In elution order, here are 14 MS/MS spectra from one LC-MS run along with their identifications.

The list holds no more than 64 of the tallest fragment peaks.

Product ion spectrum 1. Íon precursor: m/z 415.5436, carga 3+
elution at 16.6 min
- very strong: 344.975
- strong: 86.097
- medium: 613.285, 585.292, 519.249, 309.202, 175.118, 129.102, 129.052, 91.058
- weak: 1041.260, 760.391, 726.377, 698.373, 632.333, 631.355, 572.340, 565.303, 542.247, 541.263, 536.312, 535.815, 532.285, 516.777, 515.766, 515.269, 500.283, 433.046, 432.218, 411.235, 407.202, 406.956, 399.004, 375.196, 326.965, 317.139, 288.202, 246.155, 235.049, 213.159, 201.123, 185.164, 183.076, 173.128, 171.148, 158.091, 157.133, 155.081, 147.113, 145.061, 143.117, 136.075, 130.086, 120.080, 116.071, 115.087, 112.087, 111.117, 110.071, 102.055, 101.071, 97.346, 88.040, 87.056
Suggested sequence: RC(+57.02)PAGAISGEAR 0.99
Assignments:
175.118 y1+
246.155 y2+
375.196 y3+
432.218 y4+
519.249 y5+
632.333 y6+
760.391 y8+
317.139 b2+
542.247 b5+
613.285 b6+
726.377 b7+
407.202 b8++
158.091 y1-NH3+
585.292 a6+
698.373 a7+
86.097 imm(L/I)
102.055 imm(E)
112.087 imm(R-NH3)

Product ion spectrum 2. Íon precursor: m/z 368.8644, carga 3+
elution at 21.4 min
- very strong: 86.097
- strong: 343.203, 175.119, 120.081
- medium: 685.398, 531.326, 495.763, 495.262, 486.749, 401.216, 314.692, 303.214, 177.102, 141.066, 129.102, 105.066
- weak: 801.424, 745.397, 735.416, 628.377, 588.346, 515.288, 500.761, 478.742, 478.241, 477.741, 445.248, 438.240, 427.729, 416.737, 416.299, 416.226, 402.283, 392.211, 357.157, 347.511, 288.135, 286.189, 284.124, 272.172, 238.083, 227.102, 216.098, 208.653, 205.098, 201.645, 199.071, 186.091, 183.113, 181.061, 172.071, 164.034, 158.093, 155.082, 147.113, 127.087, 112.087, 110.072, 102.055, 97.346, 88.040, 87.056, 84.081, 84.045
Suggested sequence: SQGFGPEVKR 0.99
Assignments:
175.119 y1+
303.214 y2+
402.283 y3+
201.645 y3++
531.326 y4+
628.377 y5+
314.692 y5++
685.398 y6+
343.203 y6++
416.737 y7++
445.248 y8++
216.098 b2+
158.093 y1-NH3+
286.189 y2-NH3+
500.761 y9-NH3++
199.071 b2-NH3+
284.124 int GPE
84.045 imm(E-H2O)
84.081 imm(K-NH3)
102.055 imm(E)
112.087 imm(R-NH3)
120.081 imm(F)

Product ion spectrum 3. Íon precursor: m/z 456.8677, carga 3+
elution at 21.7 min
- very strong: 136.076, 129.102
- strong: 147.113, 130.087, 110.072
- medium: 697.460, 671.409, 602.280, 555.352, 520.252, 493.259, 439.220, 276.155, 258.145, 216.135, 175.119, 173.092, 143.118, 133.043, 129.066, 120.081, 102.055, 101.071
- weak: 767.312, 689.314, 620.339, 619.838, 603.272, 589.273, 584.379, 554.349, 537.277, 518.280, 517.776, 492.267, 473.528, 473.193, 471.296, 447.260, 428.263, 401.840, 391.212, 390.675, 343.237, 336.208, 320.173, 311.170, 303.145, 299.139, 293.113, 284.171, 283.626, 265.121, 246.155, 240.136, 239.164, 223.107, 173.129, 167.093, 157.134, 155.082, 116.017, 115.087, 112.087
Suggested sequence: YRAEC(+57.02)SYYEK 0.99
Assignments:
147.113 y1+
276.155 y2+
439.220 y3+
602.280 y4+
689.314 y5+
603.272 y9++
320.173 b2+
391.212 b3+
520.252 b4+
767.312 b6+
129.102 y1-H2O+
130.087 y1-NH3+
258.145 y2-H2O+
303.145 b2-NH3+
102.055 imm(E)
112.087 imm(R-NH3)
133.043 imm(C(cam))
136.076 imm(Y)

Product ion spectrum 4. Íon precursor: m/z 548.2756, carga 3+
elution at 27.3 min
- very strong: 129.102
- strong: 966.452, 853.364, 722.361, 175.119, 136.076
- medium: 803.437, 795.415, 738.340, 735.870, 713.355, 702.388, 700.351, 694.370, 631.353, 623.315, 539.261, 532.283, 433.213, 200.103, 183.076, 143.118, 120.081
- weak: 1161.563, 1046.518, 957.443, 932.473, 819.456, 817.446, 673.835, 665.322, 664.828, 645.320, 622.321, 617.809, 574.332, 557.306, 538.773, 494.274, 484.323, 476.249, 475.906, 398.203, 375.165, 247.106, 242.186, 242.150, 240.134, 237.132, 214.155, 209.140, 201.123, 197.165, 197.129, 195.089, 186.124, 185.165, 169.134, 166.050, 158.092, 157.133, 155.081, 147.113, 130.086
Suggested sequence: AQPGKDNHTFLVC(+57.02)R 0.99
Assignments:
175.119 y1+
694.370 y5+
795.415 y6+
932.473 y7+
1046.518 y8+
645.320 y10++
673.835 y11++
722.361 y12++
200.103 b2+
158.092 y1-NH3+
664.828 y11-H2O++
665.322 y11-NH3++
713.355 y12-H2O++
183.076 b2-NH3+
398.203 int PGKD
120.081 imm(F)

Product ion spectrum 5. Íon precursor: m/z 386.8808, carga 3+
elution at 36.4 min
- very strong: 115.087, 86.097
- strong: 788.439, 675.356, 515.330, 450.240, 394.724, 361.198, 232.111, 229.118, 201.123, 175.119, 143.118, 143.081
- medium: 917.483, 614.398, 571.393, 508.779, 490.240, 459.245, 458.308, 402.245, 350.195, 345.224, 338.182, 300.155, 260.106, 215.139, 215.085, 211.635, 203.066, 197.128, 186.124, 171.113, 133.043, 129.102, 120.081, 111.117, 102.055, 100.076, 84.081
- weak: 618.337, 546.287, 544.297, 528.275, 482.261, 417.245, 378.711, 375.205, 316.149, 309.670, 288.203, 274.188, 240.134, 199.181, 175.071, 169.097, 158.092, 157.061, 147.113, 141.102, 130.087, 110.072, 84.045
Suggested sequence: AAVELGKEWR 0.99
Assignments:
175.119 y1+
361.198 y2+
490.240 y3+
618.337 y4+
309.670 y4++
675.356 y5+
338.182 y5++
788.439 y6+
394.724 y6++
917.483 y7+
459.245 y7++
508.779 y8++
544.297 y9++
143.081 b2+
158.092 y1-NH3+
450.240 y7-H2O++
115.087 a2+
143.118 int AV-CO
171.113 int AV
186.124 int GK
201.123 int VE-CO
229.118 int VE
300.155 int AVE
84.045 imm(E-H2O)
84.081 imm(K-NH3)
86.097 imm(L/I)
102.055 imm(E)

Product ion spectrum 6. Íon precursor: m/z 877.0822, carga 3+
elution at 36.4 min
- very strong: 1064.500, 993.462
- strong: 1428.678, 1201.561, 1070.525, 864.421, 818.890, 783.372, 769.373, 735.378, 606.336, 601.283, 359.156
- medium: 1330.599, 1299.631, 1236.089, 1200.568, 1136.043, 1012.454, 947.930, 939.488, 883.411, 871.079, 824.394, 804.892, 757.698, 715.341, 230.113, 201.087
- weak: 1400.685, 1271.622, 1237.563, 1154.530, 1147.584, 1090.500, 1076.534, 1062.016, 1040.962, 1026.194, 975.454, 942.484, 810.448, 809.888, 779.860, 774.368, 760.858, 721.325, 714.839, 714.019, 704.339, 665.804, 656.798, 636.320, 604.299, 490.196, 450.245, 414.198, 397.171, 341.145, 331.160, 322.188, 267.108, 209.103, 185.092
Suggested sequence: SAAEMPARKEEVEHAEEEGVQFR 0.99
Assignments:
322.188 y2+
450.245 y3+
606.336 y5+
735.378 y6+
864.421 y7+
993.462 y8+
1064.500 y9+
1201.561 y10+
601.283 y10++
1330.599 y11+
665.804 y11++
715.341 y12++
779.860 y13++
1070.525 y18++
1136.043 y19++
1236.089 y21++
824.394 y21+++
230.113 b3+
359.156 b4+
490.196 b5+
942.484 b9+
1200.568 b11+
1299.631 b12+
1428.678 b13+
714.839 b13++
783.372 b14++
818.890 b15++
883.411 b16++
947.930 b17++
1012.454 b18++
1040.962 b19++
1090.500 b20++
1154.530 b21++
975.454 y8-H2O+
656.798 y11-H2O++
1062.016 y18-NH3++
341.145 b4-H2O+
774.368 b14-H2O++
809.888 b15-H2O++
331.160 a4+
1400.685 a13+
871.079 precursor-H2O+++
201.087 int AE
209.103 int HA
267.108 int EH
414.198 int EGVQ

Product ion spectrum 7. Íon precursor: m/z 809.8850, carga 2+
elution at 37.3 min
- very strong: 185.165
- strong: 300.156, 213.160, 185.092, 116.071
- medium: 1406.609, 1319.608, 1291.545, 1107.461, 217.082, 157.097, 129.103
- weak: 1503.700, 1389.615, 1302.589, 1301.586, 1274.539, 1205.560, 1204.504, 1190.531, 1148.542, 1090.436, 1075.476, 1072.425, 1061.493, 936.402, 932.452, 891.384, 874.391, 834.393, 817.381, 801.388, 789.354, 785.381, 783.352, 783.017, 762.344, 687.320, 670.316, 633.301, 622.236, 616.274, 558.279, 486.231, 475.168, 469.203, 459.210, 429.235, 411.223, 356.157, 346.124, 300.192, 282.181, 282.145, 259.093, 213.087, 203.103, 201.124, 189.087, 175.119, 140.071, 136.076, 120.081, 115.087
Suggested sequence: VISEEEFKGEGNPSP 0.99
Assignments:
116.071 y1+
203.103 y2+
300.156 y3+
785.381 y8+
932.452 y9+
1061.493 y10+
1190.531 y11+
1406.609 y13+
213.160 b2+
300.192 b3+
429.235 b4+
558.279 b5+
687.320 b6+
834.393 b7+
1148.542 b10+
1205.560 b11+
1319.608 b12+
1503.700 b14+
185.092 y2-H2O+
282.145 y3-H2O+
282.181 b3-H2O+
411.223 b4-H2O+
1302.589 b12-NH3+
185.165 a2+
189.087 int SE-CO
201.124 int IS
217.082 int SE
259.093 int EE
346.124 int SEE
356.157 int GNPS
459.210 int ISEE
475.168 int SEEE
120.081 imm(F)

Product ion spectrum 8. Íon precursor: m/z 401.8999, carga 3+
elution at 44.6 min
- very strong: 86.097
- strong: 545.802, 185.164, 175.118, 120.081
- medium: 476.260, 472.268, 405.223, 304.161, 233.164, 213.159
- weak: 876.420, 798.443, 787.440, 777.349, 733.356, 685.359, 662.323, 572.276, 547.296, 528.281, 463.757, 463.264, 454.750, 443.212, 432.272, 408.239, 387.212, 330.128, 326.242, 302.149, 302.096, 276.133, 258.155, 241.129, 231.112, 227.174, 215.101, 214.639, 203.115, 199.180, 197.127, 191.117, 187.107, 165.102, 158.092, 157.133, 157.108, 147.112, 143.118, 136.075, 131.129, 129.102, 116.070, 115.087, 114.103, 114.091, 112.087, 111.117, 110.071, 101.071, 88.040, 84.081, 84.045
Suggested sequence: LFQLIREER 0.99
Assignments:
175.118 y1+
304.161 y2+
408.239 y6++
472.268 y7++
545.802 y8++
157.108 y1-H2O+
158.092 y1-NH3+
572.276 y4-NH3+
685.359 y5-NH3+
798.443 y6-NH3+
463.264 y7-H2O++
463.757 y7-NH3++
233.164 a2+
199.180 int LI-CO
227.174 int LI
276.133 int FQ
84.045 imm(E-H2O)
86.097 imm(L/I)
101.071 imm(Q)
112.087 imm(R-NH3)
120.081 imm(F)

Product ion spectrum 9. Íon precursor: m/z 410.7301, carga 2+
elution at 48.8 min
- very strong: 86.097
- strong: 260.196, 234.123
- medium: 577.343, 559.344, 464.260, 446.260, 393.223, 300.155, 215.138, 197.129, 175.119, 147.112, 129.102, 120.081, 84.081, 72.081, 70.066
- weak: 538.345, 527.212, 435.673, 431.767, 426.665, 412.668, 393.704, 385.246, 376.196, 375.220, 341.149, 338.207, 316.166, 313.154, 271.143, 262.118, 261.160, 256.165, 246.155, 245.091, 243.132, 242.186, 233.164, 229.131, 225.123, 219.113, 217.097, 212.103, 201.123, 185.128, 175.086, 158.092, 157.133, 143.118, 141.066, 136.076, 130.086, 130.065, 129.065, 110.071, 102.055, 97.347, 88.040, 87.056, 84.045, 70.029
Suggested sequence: NFLADIK 0.99
Assignments:
147.112 y1+
260.196 y2+
375.220 y3+
446.260 y4+
559.344 y5+
262.118 b2+
129.102 y1-H2O+
130.086 y1-NH3+
242.186 y2-H2O+
245.091 b2-NH3+
87.056 a1+
234.123 a2+
157.133 int LA-CO
185.128 int LA
233.164 int FL-CO
261.160 int FL
300.155 int LAD
84.081 imm(K-NH3)
86.097 imm(L/I)
88.040 imm(D)
120.081 imm(F)

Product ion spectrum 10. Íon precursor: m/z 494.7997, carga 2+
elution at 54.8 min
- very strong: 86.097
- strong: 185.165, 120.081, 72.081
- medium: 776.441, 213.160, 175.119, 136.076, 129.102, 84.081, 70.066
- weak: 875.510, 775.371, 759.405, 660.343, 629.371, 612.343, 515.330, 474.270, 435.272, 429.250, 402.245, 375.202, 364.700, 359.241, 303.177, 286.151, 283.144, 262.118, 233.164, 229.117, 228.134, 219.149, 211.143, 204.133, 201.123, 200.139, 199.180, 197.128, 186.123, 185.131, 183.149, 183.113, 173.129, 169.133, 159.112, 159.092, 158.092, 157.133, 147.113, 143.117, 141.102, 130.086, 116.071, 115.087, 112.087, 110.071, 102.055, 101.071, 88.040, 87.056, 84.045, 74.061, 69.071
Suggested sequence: LVFNLVQR 0.99
Assignments:
175.119 y1+
303.177 y2+
402.245 y3+
515.330 y4+
629.371 y5+
776.441 y6+
875.510 y7+
213.160 b2+
474.270 b4+
158.092 y1-NH3+
286.151 y2-NH3+
612.343 y5-NH3+
185.165 a2+
200.139 int NL-CO
228.134 int NL
262.118 int FN
375.202 int FNL
72.081 imm(V)
84.045 imm(Q-NH3)
86.097 imm(L/I)
87.056 imm(N)
101.071 imm(Q)
112.087 imm(R-NH3)
120.081 imm(F)

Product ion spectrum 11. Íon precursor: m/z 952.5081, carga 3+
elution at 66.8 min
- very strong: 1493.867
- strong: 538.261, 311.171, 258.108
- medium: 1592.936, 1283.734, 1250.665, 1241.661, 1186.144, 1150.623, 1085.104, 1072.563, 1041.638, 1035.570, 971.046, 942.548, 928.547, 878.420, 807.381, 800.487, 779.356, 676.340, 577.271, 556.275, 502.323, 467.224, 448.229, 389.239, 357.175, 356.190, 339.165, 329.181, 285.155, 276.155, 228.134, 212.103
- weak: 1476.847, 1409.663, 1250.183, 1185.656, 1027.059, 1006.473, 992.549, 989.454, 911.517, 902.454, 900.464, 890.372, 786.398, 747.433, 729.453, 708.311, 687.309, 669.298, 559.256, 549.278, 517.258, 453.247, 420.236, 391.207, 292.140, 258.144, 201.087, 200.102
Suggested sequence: EAGVQAMVEGPGHVPLNQIQANILLEK 0.99
Assignments:
276.155 y2+
389.239 y3+
502.323 y4+
729.453 y6+
800.487 y7+
928.547 y8+
1041.638 y9+
1283.734 y11+
1493.867 y13+
747.433 y13++
1592.936 y14+
971.046 y18++
1035.570 y19++
1085.104 y20++
1150.623 y21++
1186.144 y22++
1250.183 y23++
201.087 b2+
258.108 b3+
357.175 b4+
556.275 b6+
687.309 b7+
258.144 y2-H2O+
911.517 y8-NH3+
1476.847 y13-NH3+
1027.059 y19-NH3++
1241.661 y23-NH3++
339.165 b4-H2O+
467.224 b5-H2O+
538.261 b6-H2O+
669.298 b7-H2O+
329.181 a4+
200.102 int QA
212.103 int GPG
228.134 int VQ
285.155 int GVQ
292.140 int PGH
356.190 int LNQ
391.207 int PGHV
453.247 int PLNQ

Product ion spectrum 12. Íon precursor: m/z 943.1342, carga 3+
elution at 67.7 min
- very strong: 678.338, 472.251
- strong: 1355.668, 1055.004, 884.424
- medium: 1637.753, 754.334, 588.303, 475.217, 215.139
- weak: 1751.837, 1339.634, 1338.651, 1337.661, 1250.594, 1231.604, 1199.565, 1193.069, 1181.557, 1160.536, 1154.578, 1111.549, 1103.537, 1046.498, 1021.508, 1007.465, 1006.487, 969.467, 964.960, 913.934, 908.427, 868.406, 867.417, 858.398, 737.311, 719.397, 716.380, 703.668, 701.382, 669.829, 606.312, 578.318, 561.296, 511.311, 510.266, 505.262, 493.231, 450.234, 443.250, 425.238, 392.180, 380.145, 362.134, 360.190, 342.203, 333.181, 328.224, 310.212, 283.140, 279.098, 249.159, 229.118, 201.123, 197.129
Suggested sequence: TLLDYLPANNLEDPPFRPSSDPAER 0.90
Assignments:
472.251 y4+
858.398 y8+
1355.668 y12+
678.338 y12++
913.934 y16++
1055.004 y19++
1111.549 y20++
1193.069 y21++
1250.594 y22++
215.139 b2+
328.224 b3+
443.250 b4+
606.312 b5+
719.397 b6+
1337.661 y12-H2O+
1338.651 y12-NH3+
669.829 y12-NH3++
1046.498 y19-NH3++
197.129 b2-H2O+
310.212 b3-H2O+
425.238 b4-H2O+
588.303 b5-H2O+
701.382 b6-H2O+
578.318 a5+
201.123 int LD-CO
229.118 int LD
279.098 int DY
283.140 int PAN
342.203 int LLD
392.180 int LDY
505.262 int LLDY
510.266 int PANNL

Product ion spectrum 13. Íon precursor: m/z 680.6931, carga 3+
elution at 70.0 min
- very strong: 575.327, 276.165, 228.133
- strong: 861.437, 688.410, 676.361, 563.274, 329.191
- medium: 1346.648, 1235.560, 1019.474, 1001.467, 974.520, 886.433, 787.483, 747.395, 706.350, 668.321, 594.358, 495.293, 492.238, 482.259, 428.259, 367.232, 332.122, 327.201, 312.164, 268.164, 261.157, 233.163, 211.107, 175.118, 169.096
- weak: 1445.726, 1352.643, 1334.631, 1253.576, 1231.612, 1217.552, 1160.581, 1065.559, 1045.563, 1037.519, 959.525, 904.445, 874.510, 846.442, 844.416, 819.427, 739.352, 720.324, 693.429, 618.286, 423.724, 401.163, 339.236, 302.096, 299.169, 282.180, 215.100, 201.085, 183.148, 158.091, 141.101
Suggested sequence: EAVAEHGPIDFSVIFVPGR 0.99
Assignments:
175.118 y1+
329.191 y3+
428.259 y4+
575.327 y5+
688.410 y6+
787.483 y7+
874.510 y8+
201.085 b2+
904.445 b9+
1019.474 b10+
1253.576 b12+
1352.643 b13+
158.091 y1-NH3+
312.164 y3-NH3+
886.433 b9-H2O+
1001.467 b10-H2O+
1235.560 b12-H2O+
618.286 b12-H2O++
1334.631 b13-H2O+
268.164 int GPI
Likely also present: VQVPAVVDADALNALATDTR (3+), giving b2+ 228.133, y2+ 276.165, b3+ 327.201, y4+ 492.238, b5+ 495.293, y5+ 563.274, b6+ 594.358, y6+ 676.361, b7+ 693.429, y7+ 747.395, y8+ 861.437, y9+ 974.520, y10+ 1045.563, b11+ 1065.559, y11+ 1160.581, y13+ 1346.648

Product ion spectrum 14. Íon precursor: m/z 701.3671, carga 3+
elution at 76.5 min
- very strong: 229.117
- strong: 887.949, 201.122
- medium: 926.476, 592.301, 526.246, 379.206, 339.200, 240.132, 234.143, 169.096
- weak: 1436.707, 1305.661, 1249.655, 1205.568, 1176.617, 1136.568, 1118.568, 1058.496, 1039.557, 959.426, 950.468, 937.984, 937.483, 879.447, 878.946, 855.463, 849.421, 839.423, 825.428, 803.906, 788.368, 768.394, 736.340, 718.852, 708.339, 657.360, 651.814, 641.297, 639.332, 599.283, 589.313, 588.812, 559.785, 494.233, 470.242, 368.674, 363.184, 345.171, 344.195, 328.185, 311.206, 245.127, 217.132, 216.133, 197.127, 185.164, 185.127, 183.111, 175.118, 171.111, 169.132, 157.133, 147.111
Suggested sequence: VEVPAAVMEHLTSVIYESK 0.99
Assignments:
147.111 y1+
234.143 y2+
363.184 y3+
526.246 y4+
639.332 y5+
825.428 y7+
1039.557 y9+
1305.661 y11+
1436.707 y12+
718.852 y12++
768.394 y13++
803.906 y14++
839.423 y15++
887.949 y16++
592.301 y16+++
937.483 y17++
229.117 b2+
328.185 b3+
588.812 b11++
216.133 y2-H2O+
345.171 y3-H2O+
878.946 y16-H2O++
879.447 y16-NH3++
201.122 a2+
169.096 int PA
169.132 int VP-CO
171.111 int AV
197.127 int VP
240.132 int PAA
339.200 int VPAA
470.242 int PAAVM
599.283 int PAAVME
589.313 b11++ iso1
937.984 y17++ iso1

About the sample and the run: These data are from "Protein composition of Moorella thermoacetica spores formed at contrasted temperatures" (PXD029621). The sample originates from Moorella thermoacetica ATCC 39073. Conditions of this sample: strain: ATCC 39073; material: spores; treatment: sporulation at 55 °C; medium: meat liver agar; extract: total spore protein extract. For digestion, trypsin was used. Acquisition details: instrument Exactive Plus, fragmentation HCD.